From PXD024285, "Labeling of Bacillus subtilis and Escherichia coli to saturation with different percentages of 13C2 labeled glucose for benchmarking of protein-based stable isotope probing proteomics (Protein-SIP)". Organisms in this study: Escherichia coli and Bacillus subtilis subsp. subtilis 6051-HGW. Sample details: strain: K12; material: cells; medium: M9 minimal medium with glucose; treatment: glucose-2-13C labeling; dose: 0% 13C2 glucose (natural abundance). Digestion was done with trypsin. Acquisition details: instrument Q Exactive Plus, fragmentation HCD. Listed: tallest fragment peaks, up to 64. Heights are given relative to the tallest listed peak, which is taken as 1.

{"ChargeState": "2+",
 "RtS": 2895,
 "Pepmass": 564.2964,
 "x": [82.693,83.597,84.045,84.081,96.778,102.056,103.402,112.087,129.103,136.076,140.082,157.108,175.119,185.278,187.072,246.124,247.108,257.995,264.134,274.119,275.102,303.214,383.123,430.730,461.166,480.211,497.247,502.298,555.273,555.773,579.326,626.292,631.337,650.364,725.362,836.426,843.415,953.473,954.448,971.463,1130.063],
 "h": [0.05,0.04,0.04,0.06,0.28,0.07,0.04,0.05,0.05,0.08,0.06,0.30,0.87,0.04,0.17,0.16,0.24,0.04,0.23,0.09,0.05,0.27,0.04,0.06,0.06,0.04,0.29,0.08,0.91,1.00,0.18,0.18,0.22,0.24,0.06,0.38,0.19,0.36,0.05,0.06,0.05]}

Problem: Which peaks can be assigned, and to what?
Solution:
m/z 175.119: y1
m/z 502.298: y4
m/z 631.337: y5
m/z 843.415: y7
m/z 971.463: y8
m/z 497.247: b4
m/z 626.292: b5
m/z 725.362: b6
m/z 953.473: b8
m/z 157.108: y1-H2O
m/z 954.448: y8-NH3
m/z 555.773: p-NH3++
m/z 84.045: immonium E-H2O
m/z 102.056: immonium E
m/z 112.087: immonium R-NH3

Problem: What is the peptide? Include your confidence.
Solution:
1. RQPDEVLDR (very strong, 99%)

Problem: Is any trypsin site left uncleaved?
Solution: It contains 1, located after R1.

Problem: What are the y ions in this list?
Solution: y1, y4, y5, y7 and y8.

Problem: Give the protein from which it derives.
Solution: Isochorismate synthase EntC (entC, P0AEJ3, Escherichia coli), residues 218 to 226.

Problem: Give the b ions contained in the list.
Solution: b4, b5, b6 and b8.